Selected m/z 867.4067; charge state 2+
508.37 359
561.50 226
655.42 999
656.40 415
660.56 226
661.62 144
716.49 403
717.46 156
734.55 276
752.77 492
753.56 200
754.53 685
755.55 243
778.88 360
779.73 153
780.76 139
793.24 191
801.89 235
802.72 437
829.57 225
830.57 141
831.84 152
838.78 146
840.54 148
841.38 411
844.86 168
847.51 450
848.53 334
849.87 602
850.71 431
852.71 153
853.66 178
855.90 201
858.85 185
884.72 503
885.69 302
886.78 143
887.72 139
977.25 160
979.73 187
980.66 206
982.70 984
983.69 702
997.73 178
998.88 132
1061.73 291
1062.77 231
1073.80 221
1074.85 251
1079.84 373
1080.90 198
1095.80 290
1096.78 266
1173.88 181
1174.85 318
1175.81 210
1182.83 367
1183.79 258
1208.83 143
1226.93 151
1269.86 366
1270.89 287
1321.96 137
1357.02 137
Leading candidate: ETSFSSLLDVFW(diox)DR, highly likely
Molecular formula: C78H112N18O27; Error: +2.5 ppm; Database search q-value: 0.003; Measured neutral mass: 1732.799 Da; Order not fixed by the main ion series: E1-T2, S3-F4, L8-D9, W12-R14
Fragment ions: 508.37 y3, 655.42 y4, 656.40 y4 iso1, 734.55 b7-H2O, 752.77 y12²⁺, 754.53 y5, 755.55 y5 iso1, 858.85 prec-H2O²⁺, 980.66 b9, 982.70 y7, 983.69 y7 iso1, 1061.73 b10-H2O, 1062.77 b10-H2O iso1, 1079.84 b10, 1080.90 b10 iso1, 1095.80 y8, 1182.83 y9, 1183.79 y9 iso1, 1208.83 b11-H2O, 1226.93 b11, 1269.86 y10, 1270.89 y10 iso1

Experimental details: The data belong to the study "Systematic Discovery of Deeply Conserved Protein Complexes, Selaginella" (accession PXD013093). In terms of species, the sample is from Selaginella moellendorffii. Recorded for this sample: run type: fraction series; material: green tissue; extract: native protein extract, size exclusion chromatography; fraction: SEC fraction 26. Peptides were generated by digestion with trypsin. The measurements were made on Orbitrap Fusion Lumos. Fragments were measured at unit resolution, so match them within 0.5 m/z.